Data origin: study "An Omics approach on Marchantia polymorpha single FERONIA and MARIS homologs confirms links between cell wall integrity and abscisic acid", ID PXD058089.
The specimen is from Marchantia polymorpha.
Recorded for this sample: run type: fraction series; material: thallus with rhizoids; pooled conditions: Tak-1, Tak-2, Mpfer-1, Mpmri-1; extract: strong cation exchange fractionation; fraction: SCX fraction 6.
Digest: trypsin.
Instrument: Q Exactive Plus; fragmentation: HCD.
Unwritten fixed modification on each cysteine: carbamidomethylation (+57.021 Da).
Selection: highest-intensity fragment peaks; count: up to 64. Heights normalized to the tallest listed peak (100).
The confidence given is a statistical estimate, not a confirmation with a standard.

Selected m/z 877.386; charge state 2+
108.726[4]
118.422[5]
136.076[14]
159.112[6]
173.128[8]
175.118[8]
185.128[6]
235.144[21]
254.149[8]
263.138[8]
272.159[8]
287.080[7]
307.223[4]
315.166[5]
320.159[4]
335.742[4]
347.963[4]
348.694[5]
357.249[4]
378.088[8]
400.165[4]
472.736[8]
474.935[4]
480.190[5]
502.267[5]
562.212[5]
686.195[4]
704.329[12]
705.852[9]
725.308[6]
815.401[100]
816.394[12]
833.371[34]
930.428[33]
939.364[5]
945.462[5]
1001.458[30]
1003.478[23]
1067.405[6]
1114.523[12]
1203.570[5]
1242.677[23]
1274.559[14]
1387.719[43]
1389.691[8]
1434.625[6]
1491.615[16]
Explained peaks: 175.118: y1; 502.267: y6; 815.401: y9; 930.428: y10; 1001.458: y11; 1114.523: y12; 1274.559: y13; 1434.625: y14; 1491.615: y15; 263.138: b2; 320.159: b3; 480.190: b4; 939.364: b8; 235.144: a2; 185.128: internal LA; 378.088: internal GCC; 136.076: imm Y
Top candidate: YVGCCLADPSEGGGGVR
Assignment confidence: near certain
Also possible: n/a
Formula: C71H112N22O26S2
Bond coverage: 9 of 16
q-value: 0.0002
Stretches of unproven order: Y1-V2, P9-E11, G12-V16